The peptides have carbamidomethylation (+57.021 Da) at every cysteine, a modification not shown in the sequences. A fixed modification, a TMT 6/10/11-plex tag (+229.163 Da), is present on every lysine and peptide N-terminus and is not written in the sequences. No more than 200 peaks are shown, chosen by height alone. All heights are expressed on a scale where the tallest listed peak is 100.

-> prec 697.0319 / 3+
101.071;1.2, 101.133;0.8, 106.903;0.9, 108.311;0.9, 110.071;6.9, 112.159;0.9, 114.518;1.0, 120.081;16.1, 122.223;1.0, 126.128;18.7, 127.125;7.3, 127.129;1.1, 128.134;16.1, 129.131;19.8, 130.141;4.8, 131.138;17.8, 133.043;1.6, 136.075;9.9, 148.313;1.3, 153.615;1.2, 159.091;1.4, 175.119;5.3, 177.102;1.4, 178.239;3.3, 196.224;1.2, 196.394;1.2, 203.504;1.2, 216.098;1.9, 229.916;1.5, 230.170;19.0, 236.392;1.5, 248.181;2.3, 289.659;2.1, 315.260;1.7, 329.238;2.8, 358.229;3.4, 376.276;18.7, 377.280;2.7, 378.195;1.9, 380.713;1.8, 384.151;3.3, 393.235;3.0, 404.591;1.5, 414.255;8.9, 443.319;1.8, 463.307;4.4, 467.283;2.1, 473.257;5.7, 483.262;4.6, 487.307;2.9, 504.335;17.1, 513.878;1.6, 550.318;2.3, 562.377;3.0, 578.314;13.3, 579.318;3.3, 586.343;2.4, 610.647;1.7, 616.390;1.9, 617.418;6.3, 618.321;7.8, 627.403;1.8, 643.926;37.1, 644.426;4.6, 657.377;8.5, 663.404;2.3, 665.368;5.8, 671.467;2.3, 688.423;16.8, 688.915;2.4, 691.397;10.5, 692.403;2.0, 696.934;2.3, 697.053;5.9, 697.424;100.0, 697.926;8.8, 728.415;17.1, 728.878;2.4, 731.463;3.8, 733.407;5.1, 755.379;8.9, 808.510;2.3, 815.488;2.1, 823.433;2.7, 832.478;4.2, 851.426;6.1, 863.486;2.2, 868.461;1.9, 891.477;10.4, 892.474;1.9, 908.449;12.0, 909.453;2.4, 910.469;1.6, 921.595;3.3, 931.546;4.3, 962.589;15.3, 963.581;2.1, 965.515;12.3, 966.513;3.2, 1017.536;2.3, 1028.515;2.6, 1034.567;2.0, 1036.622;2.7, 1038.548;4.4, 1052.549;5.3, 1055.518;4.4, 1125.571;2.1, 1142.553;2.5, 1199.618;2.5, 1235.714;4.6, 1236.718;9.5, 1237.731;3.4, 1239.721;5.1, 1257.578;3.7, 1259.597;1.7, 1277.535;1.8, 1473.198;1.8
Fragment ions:
ion	m/z
immonium Q	101.071
immonium F	120.081
tag reporter	126.128
tag reporter	127.125
tag reporter	127.129
tag reporter	128.134
tag reporter	129.131
tag reporter	130.141
tag reporter	131.138
immonium C(cam)	133.043
immonium Y	136.075
cleaved tag	230.170
y1	376.276
y1 isotope	377.280
b1	393.235
y2-NH3	487.307
y2	504.335
a3	550.318
b3	578.314
b3 isotope	579.318
y3	617.418
a4	663.404
b4	691.397
b4 isotope	692.403
y4	731.463
y5-NH3	815.488
a5	823.433
b5	851.426
b6	908.449
b6 isotope	909.453
y7-NH3	1017.536
y7	1034.567
b7	1055.518
b8	1142.553
b9	1257.578
Leading candidate: YGQICGFSDTNLQK
How sure: 0.99
Not ruled out: none
Modifications: only the fixed ones; Formula: C86[13C]8H147N21[15N]2O28S; Intensity explained: 37%; Backbone bonds with an ion: 12 of 13; Protein: NLR family member X1 (NLRX1, A0ABI7XRU9); Protein positions: 487-500; Taxon: Felis catus; Observed mass: 2088.074 Da
Another precursor seems to contribute: IQADAYFSPIHSQLDR (3+, m/z 697.37): y1 175.119, y5 618.321, b4 657.377, b5 728.415, y6 755.379, y7 868.461, b6 891.477, y8 965.515, b7 1038.548, y9 1052.549, b8 1125.571, y10 1199.618

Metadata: The sample was taken from Felis catus. The sample: material: kidney medulla. Cleaved with trypsin. Data acquired on Orbitrap Fusion Lumos.